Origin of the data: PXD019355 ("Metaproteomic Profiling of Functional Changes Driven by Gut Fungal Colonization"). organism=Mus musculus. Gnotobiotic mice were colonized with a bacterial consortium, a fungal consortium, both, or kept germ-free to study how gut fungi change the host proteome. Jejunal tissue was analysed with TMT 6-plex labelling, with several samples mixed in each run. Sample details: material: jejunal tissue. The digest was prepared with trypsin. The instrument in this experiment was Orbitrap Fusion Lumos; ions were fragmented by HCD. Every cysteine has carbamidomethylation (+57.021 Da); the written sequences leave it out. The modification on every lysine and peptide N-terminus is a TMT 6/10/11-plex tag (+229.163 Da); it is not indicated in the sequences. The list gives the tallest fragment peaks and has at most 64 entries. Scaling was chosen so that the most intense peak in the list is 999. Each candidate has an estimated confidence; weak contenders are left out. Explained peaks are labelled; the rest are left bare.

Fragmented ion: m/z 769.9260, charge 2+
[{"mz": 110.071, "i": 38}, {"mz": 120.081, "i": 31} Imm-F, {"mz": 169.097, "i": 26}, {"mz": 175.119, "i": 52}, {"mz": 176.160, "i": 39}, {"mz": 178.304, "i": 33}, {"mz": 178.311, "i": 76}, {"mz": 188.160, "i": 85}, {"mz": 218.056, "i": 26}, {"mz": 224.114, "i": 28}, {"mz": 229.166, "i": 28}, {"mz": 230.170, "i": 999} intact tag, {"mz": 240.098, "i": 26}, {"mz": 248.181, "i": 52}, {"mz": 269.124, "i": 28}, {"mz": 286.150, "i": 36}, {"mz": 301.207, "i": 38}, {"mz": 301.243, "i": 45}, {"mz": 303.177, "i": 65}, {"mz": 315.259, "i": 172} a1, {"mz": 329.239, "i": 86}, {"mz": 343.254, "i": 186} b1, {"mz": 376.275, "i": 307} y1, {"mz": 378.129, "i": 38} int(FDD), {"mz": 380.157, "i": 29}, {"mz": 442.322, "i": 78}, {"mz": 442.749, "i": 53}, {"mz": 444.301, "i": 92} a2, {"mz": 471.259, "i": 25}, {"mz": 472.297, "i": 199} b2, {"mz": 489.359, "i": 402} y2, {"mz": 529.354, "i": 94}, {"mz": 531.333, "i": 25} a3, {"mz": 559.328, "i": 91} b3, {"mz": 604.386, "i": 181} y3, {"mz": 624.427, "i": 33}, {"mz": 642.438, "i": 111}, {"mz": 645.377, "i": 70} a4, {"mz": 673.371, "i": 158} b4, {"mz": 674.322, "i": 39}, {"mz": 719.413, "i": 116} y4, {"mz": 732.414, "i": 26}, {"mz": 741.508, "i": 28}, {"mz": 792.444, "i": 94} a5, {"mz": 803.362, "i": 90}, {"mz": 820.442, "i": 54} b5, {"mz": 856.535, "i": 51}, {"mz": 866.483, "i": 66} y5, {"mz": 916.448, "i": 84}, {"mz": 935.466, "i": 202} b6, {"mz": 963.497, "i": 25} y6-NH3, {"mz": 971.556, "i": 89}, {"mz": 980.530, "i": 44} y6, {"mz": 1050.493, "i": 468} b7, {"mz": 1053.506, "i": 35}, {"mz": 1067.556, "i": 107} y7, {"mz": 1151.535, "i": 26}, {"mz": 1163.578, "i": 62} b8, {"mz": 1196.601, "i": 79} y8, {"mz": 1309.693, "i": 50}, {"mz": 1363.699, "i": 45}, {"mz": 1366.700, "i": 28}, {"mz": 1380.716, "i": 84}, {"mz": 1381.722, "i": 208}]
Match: LESNFDDIK [0.99]
Mods: only the fixed ones
Chemical formula: C63[13C]8H113N13[15N]2O22
Mass error: -1.2 ppm
Intensity explained: 67%
Taxon: Mus musculus
Observed mass: 1537.837 Da